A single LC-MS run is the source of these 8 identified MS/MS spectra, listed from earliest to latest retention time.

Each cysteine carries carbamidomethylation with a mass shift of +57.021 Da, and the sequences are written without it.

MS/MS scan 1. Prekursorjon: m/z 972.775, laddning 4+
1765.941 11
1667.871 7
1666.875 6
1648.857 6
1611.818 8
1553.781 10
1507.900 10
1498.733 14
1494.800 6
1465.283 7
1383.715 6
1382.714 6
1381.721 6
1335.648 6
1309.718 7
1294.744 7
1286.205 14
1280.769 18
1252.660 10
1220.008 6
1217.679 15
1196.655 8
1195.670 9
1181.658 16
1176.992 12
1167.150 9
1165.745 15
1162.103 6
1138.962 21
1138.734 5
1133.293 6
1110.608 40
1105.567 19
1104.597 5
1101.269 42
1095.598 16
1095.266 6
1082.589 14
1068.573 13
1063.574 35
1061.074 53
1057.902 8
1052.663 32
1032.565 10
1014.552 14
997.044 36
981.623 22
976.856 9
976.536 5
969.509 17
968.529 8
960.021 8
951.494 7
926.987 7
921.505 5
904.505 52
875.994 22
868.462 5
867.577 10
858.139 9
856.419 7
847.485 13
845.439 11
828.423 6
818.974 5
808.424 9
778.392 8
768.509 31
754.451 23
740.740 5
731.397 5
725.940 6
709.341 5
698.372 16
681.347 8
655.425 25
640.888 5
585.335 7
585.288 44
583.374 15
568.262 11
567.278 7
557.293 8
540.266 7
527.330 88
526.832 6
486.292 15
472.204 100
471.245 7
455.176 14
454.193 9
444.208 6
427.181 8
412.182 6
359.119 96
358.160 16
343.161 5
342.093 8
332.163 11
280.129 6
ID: NDELILFIDELHTIVGAGQGGGEGGLDIANVLKPALAR via the M+2 peak (99%)
Annotated peaks:
342.093	b(3)-NH3
343.161	int GGLD
358.160	int DEL
359.119	b(3)
444.208	a(4)
454.193	b(4)-H2O
455.176	b(4)-NH3
471.245	int DELI
472.204	b(4)
526.832	y(10) 2+
527.330	y(5)
557.293	a(5)
567.278	b(5)-H2O
568.262	b(5)-NH3
583.374	y(11) 2+
585.288	b(5)
640.888	y(12) 2+
655.425	y(6)
681.347	b(6)-NH3
698.372	b(6)
725.940	y(14) 2+
740.740	y(24) 3+
754.451	y(15) 2+
768.509	y(7)
818.974	y(16) 2+
845.439	b(7)
847.485	y(17) 2+
867.577	y(8)
875.994	y(18) 2+
904.505	y(19) 2+
960.021	y(20)-NH3 2+
968.529	y(20) 2+
976.856	y(30) 3+
981.623	y(9)
997.044	y(21) 2+
1014.552	y(31) 3+
1032.565	y(22) 2+
1052.663	y(10)
1061.074	y(23) 2+
1063.574	y(32) 3+
1101.269	y(33) 3+
1110.608	y(24) 2+
1138.962	y(34) 3+
1165.745	y(11)
1167.150	y(25) 2+
1217.679	y(26) 2+
1280.769	y(12)
1286.205	y(27) 2+
1507.900	y(15)
1553.781	b(13)
1648.857	b(14)-H2O
1666.875	b(14)
1667.871	b(14) M+1
1765.941	b(15)

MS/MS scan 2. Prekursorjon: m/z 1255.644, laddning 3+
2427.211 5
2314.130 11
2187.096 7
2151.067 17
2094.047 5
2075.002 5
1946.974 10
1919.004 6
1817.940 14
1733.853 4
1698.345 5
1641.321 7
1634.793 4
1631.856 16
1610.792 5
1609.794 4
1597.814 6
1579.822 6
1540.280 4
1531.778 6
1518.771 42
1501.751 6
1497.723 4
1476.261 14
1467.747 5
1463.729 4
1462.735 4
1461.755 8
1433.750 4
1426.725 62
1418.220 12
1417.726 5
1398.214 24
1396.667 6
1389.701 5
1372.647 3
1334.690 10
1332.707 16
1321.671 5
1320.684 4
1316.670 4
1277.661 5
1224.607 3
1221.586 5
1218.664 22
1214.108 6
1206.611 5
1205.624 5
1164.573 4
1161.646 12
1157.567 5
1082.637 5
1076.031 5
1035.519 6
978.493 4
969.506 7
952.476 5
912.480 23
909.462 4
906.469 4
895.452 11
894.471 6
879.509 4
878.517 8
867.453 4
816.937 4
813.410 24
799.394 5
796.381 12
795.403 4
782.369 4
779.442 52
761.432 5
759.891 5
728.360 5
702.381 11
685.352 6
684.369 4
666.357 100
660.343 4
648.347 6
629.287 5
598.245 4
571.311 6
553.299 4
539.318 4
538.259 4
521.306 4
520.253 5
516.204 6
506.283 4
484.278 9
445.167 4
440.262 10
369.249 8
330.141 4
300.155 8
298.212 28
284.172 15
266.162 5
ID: ALLADSNQVGPGTLLYGFEWLGENGPWVLPEGVHK via the M+1 peak (99%)
Annotated peaks:
266.162	y(2)-H2O
284.172	y(2)
298.212	b(3)
300.155	int LAD
330.141	int SNQ
369.249	b(4)
440.262	y(4)
445.167	int DSNQ
484.278	b(5)
520.253	int PEGVH
553.299	b(6)-H2O
571.311	b(6)
648.347	y(6)-H2O
666.357	y(6)
685.352	b(7)
759.891	y(14) 2+
761.432	y(7)-H2O
779.442	y(7)
795.403	b(8)-H2O
796.381	b(8)-NH3
813.410	b(8)
878.517	y(8)
894.471	b(9)-H2O
895.452	b(9)-NH3
909.462	y(16) 2+
912.480	b(9)
952.476	b(10)-NH3
969.506	b(10)
1076.031	y(19) 2+
1157.567	y(20) 2+
1161.646	y(10)
1206.611	b(13)-H2O
1214.108	y(21) 2+
1218.664	y(11)
1320.684	b(14)-NH3
1332.707	y(12)
1389.701	y(25)-NH3 2+
1398.214	y(25) 2+
1417.726	y(26)-H2O 2+
1418.220	y(26)-NH3 2+
1426.725	y(26) 2+
1461.755	y(13)
1467.747	y(27)-NH3 2+
1476.261	y(27) 2+
1501.751	y(14)-NH3
1518.771	y(14)
1531.778	y(28)-NH3 2+
1540.280	y(28) 2+
1631.856	y(15)
1698.345	y(31) 2+
1733.853	y(32) 2+
1817.940	b(18)
1919.004	a(19)
1946.974	b(19)
2094.047	y(18)
2151.067	y(19)
2314.130	y(20)
2427.211	y(21)

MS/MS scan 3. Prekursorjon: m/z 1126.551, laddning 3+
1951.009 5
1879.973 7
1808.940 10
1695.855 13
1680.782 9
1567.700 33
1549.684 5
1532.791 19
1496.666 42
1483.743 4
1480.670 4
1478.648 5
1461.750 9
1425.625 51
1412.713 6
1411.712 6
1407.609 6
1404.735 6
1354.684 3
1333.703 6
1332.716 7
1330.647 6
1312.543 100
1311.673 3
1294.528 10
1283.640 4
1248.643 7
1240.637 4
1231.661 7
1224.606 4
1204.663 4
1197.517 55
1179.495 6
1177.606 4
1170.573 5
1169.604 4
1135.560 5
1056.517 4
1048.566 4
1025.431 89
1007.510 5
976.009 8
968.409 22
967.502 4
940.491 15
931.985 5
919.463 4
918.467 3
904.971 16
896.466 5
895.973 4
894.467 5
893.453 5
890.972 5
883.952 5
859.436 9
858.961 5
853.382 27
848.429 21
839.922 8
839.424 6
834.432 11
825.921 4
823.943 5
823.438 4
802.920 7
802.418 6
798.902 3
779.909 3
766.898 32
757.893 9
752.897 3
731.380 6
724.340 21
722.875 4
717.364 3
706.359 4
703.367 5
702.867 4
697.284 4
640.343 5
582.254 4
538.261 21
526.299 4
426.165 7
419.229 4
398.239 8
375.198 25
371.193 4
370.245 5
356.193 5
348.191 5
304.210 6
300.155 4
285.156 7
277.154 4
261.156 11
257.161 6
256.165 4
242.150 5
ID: GAGVLQNPIMHLTEAYLAALDATGDEWYAER via the M+2 peak (99%)
Annotated peaks:
242.150	int LQ
256.165	int LAA
257.161	a(4)
277.154	int YL
285.156	b(4)
300.155	int ALD
348.191	int AYL
356.193	int LQN
370.245	a(5)
371.193	int AALD
375.198	y(3)
398.239	b(5)
419.229	int AYLA
526.299	b(6)
538.261	y(4)
640.343	b(7)
724.340	y(5)
731.380	b(14) 2+
757.893	b(15)-H2O 2+
766.898	b(15) 2+
839.424	b(16)-H2O 2+
839.922	b(16)-NH3 2+
848.429	b(16) 2+
853.382	y(6)
895.973	b(17)-H2O 2+
896.466	b(17)-NH3 2+
904.971	b(17) 2+
931.985	b(18)-NH3 2+
940.491	b(18) 2+
967.502	b(19)-NH3 2+
968.409	y(7)
976.009	b(19) 2+
1025.431	y(8)
1179.495	y(10)-H2O
1197.517	y(10)
1231.661	b(12)
1294.528	y(11)-H2O
1312.543	y(11)
1332.716	b(13)
1407.609	y(12)-H2O
1425.625	y(12)
1461.750	b(14)
1478.648	y(13)-H2O
1496.666	y(13)
1532.791	b(15)
1549.684	y(14)-H2O
1567.700	y(14)
1680.782	y(15)
1695.855	b(16)
1808.940	b(17)
1879.973	b(18)
1951.009	b(19)

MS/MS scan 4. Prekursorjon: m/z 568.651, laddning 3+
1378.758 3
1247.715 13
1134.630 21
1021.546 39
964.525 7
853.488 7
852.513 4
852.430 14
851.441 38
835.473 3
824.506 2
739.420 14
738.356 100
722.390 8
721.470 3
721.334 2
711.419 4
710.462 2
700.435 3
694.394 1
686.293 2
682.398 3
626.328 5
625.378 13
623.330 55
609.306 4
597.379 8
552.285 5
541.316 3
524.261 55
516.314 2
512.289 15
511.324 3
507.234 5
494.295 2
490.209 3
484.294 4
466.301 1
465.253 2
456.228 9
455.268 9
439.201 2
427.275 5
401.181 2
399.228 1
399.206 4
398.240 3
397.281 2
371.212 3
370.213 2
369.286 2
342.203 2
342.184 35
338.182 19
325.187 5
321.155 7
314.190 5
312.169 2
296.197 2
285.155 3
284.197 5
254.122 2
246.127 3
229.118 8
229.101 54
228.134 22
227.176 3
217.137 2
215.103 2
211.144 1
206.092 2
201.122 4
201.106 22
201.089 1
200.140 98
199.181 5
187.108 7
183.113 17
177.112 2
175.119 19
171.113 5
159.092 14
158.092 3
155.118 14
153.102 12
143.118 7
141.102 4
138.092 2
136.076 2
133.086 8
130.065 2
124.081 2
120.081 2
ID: NLPMILGLLDVWYR via the M+1 peak (99%)
Annotated peaks:
136.076	Imm-Y
143.118	int LG-CO
158.092	y(1)-NH3
159.092	Imm-W
171.113	int LG
175.119	y(1)
187.108	int DV-CO
199.181	int IL-CO
200.140	a(2)
201.106	int PM-CO
201.122	int LD-CO
211.144	int LP
215.103	int DV
227.176	int IL
228.134	b(2)
229.101	int PM
229.118	int LD
254.122	y(3)-NH3 2+
284.197	int ILG
312.169	y(4) 2+
321.155	y(2)-NH3
325.187	b(3)
338.182	y(2)
342.184	int LPM
342.203	int LLD
397.281	int ILGL
401.181	int DVW
439.201	b(4)-NH3
455.268	int LPMI
456.228	b(4)
507.234	y(3)-NH3
512.289	int PMILG
524.261	y(3)
552.285	b(5)-NH3
623.330	y(4)
625.378	int PMILGL
682.398	b(6)
711.419	a(7)
721.334	y(5)-NH3
722.390	b(7)-NH3
738.356	y(5)
739.420	b(7)
835.473	b(8)-NH3
851.441	y(6)
964.525	y(7)
1021.546	y(8)
1134.630	y(9)
1247.715	y(10)
1378.758	y(11)

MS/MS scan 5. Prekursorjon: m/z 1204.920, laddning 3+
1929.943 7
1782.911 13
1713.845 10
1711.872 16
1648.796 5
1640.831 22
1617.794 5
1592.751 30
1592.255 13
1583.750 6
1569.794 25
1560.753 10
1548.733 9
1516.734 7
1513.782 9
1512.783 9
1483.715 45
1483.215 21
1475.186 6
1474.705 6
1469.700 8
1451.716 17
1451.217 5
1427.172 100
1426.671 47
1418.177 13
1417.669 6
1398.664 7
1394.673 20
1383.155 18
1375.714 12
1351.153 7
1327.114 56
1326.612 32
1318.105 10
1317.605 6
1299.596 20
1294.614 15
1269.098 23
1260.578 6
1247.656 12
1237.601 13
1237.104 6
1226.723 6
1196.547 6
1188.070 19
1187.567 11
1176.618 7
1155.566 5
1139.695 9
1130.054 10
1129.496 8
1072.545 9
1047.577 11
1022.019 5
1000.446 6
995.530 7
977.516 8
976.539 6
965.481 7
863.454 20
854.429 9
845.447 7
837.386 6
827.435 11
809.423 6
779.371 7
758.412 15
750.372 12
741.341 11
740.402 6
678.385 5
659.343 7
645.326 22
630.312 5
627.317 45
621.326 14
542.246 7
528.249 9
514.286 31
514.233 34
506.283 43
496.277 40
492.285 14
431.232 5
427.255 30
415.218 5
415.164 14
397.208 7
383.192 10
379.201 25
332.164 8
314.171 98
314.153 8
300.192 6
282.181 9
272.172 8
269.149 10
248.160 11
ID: DVVLSMISLDYDDTLM(ox)AAAGHQAEAILEEIMTK via the M+3 peak (99%)
Annotated peaks:
248.160	y(2)
282.181	int VLS-H2O
300.192	int VLS
314.153	int LSM-H2O
314.171	b(3)
332.164	int LSM
379.201	y(3)
427.255	b(4)
431.232	int VLSM
492.285	y(4)
496.277	b(5)-H2O
514.286	b(5)
621.326	y(5)
627.317	b(6)-H2O
645.326	b(6)
740.402	b(7)-H2O
750.372	y(6)
758.412	b(7)
827.435	b(8)-H2O
845.447	b(8)
863.454	y(7)
965.481	y(18) 2+
976.539	y(8)
1022.019	y(19) 2+
1047.577	y(9)
1072.545	y(20) 2+
1130.054	y(21) 2+
1155.566	y(22)-CH4SO 2+
1176.618	y(10)
1187.567	y(22) 2+
1188.070	y(22) 2+ M+1
1237.104	y(23)-CH4SO 2+
1237.601	y(23)-CH4SO 2+ M+1
1247.656	y(11)
1260.578	y(23)-NH3 2+
1269.098	y(23) 2+
1294.614	y(24)-CH4SO 2+
1317.605	b(25) 2+
1318.105	y(24)-NH3 2+
1326.612	y(24) 2+
1327.114	y(24) 2+ M+1
1351.153	y(25)-CH4SO 2+
1375.714	y(12)
1383.155	y(25) 2+
1394.673	y(26)-CH4SO 2+
1417.669	y(26)-H2O 2+
1418.177	y(26)-H2O 2+ M+1
1426.671	y(26) 2+
1427.172	y(26) 2+ M+1
1451.217	y(27)-CH4SO 2+
1451.716	y(27)-CH4SO 2+ M+1
1474.705	y(27)-NH3 2+
1483.215	y(27) 2+
1483.715	y(27) 2+ M+1
1512.783	y(13)
1513.782	y(13) M+1
1516.734	y(28)-CH4SO 2+
1548.733	y(28) 2+
1569.794	y(14)
1592.255	y(29) 2+
1592.751	y(29) 2+ M+1
1640.831	y(15)
1648.796	y(30) 2+
1711.872	y(16)
1782.911	y(17)
1929.943	y(18)

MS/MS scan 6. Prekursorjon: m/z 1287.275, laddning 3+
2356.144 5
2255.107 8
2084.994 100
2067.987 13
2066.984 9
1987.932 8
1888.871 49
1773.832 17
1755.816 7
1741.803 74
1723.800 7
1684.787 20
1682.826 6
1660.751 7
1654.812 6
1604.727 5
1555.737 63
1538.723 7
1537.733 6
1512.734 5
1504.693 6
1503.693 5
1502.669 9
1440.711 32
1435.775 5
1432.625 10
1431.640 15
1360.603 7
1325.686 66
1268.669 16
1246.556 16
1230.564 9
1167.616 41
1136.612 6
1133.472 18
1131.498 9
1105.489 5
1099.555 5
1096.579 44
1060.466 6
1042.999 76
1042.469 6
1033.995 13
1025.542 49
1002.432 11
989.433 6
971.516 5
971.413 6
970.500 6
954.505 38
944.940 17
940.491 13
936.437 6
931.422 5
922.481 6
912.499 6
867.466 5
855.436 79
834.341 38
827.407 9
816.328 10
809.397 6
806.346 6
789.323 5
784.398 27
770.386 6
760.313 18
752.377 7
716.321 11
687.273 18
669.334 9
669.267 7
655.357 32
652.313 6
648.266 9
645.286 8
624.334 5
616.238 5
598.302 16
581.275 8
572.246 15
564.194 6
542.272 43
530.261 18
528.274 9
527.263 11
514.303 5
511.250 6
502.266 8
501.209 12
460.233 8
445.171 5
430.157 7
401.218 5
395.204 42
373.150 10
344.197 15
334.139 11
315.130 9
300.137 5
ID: AWDQADFPAMLNAATGLPVFGEN(deam)DGTAAAVAELFYGR via the M+2 peak (90%)
Annotated peaks:
300.137	int PAM
315.130	int DQA
334.139	int ADF
344.197	int PVF
373.150	b(3)
395.204	y(3)
401.218	int PVFG
430.157	int DQAD
501.209	b(4)
527.263	int PAMLN
530.261	int PVFGE
542.272	y(4)
572.246	b(5)
598.302	int PAMLNA
645.286	int PVFGEN(deam)
655.357	y(5)
669.267	b(6)-H2O
687.273	b(6)
784.398	y(6)
806.346	a(7)
816.328	b(7)-H2O
834.341	b(7)
855.436	y(7)
944.940	y(18) 2+
954.505	y(8)
1002.432	b(9)
1025.542	y(9)
1033.995	y(20)-H2O 2+
1042.999	y(20) 2+
1096.579	y(10)
1133.472	b(10)
1167.616	y(11)
1246.556	b(11)
1268.669	y(12)
1325.686	y(13)
1360.603	b(12)
1431.640	b(13)
1440.711	y(14)
1502.669	b(14)
1512.734	y(30) 2+
1537.733	y(15)-H2O
1538.723	y(15)-NH3
1555.737	y(15)
1660.751	b(16)
1684.787	y(16)
1723.800	y(17)-H2O
1741.803	y(17)
1755.816	b(17)-H2O
1773.832	b(17)
1888.871	y(18)
1987.932	y(19)
2066.984	y(20)-H2O
2067.987	y(20)-H2O M+1
2084.994	y(20)
2255.107	y(22)
2356.144	y(23)

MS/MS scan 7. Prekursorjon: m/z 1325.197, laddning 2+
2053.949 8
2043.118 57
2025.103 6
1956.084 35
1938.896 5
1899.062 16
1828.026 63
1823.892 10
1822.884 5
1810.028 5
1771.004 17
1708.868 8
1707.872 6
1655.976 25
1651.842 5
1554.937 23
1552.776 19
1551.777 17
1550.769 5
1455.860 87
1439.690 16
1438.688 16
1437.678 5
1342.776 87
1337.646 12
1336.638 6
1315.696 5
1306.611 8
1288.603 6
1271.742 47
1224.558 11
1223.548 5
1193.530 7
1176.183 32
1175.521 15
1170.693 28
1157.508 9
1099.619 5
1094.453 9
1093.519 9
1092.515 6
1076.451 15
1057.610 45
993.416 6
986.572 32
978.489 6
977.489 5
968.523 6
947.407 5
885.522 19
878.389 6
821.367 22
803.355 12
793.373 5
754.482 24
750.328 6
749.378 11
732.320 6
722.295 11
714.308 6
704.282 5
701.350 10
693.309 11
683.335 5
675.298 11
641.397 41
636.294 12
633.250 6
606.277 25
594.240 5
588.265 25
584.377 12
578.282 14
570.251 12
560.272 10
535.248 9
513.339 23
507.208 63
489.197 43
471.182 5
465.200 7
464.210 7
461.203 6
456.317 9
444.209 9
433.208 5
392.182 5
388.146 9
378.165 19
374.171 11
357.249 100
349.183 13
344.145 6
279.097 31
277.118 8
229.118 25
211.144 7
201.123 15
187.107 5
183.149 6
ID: EVYDVSGAGDTVIATLATMLGAGVPLK via the M+1 peak (99%)
Annotated peaks:
183.149	int PL-CO
187.107	int VS
201.123	a(2)
211.144	int PL
229.118	b(2)
279.097	int YD
357.249	y(3)
374.171	b(3)-H2O
378.165	int VYD
392.182	b(3)
456.317	y(4)
465.200	int YDVS
489.197	b(4)-H2O
507.208	b(4)
513.339	y(5)
578.282	a(5)
584.377	y(6)
588.265	b(5)-H2O
606.277	b(5)
641.397	y(7)
675.298	b(6)-H2O
693.309	b(6)
732.320	b(7)-H2O
750.328	b(7)
754.482	y(8)
793.373	a(8)
803.355	b(8)-H2O
821.367	b(8)
878.389	b(9)
885.522	y(9)
986.572	y(10)
993.416	b(10)
1057.610	y(11)
1076.451	b(11)-H2O
1170.693	y(12)
1175.521	b(12)-H2O
1193.530	b(12)
1271.742	y(13)
1288.603	b(13)-H2O
1306.611	b(13)
1315.696	precursor-H2O 2+
1342.776	y(14)
1455.860	y(15)
1554.937	y(16)
1655.976	y(17)
1771.004	y(18)
1810.028	y(19)-H2O
1828.026	y(19)
1899.062	y(20)
1956.084	y(21)
2025.103	y(22)-H2O
2043.118	y(22)

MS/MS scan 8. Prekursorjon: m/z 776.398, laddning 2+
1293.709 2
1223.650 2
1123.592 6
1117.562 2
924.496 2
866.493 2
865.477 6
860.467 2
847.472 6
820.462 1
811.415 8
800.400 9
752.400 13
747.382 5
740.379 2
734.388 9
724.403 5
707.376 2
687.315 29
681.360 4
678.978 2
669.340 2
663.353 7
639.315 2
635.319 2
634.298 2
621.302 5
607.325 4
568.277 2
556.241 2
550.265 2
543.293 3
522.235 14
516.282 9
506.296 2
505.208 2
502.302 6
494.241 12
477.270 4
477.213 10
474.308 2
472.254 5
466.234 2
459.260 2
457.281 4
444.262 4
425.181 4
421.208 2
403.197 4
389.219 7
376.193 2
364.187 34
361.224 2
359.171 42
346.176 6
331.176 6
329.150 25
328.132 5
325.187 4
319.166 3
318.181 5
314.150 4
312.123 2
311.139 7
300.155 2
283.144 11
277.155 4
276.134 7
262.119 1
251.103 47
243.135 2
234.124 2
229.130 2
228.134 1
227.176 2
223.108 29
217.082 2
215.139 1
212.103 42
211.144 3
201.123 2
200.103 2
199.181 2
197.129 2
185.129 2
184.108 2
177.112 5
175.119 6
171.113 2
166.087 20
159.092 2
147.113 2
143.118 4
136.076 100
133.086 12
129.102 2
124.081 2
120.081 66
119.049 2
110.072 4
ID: SYLLGFALPNFYF (99%)
Annotated peaks:
120.081	Imm-F
136.076	Imm-Y
143.118	int LG-CO
166.087	y(1)
171.113	int LG
184.108	int PN-CO
185.129	int AL
199.181	int LL-CO
211.144	int LP
212.103	int PN
223.108	a(2)
227.176	int LL
234.124	int NF-CO
251.103	b(2)
262.119	int NF
276.134	int GFA
277.155	int YL
311.139	y(2)-H2O
318.181	int LGF
325.187	int LPN
329.150	y(2)
346.176	b(3)-H2O
359.171	int PNF
364.187	b(3)
389.219	int LGFA
425.181	int NFY
459.260	b(4)-H2O
472.254	int LPNF
477.270	b(4)
516.282	b(5)-H2O
522.235	int PNFY
663.353	b(6)-H2O
681.360	b(6)
687.315	y(5)
724.403	a(7)
734.388	b(7)-H2O
752.400	b(7)
800.400	y(6)
847.472	b(8)-H2O
865.477	b(8)
1223.650	b(11)

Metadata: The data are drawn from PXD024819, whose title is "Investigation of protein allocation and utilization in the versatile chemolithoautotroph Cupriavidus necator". Material from Cupriavidus necator H16 was analysed. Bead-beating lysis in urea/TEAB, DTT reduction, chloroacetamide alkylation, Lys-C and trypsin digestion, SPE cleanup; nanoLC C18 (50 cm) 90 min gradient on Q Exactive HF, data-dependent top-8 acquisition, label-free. Peptides were produced with trypsin as the protease. The fragmentation method was HCD, and the measurements were made on Q Exactive HF.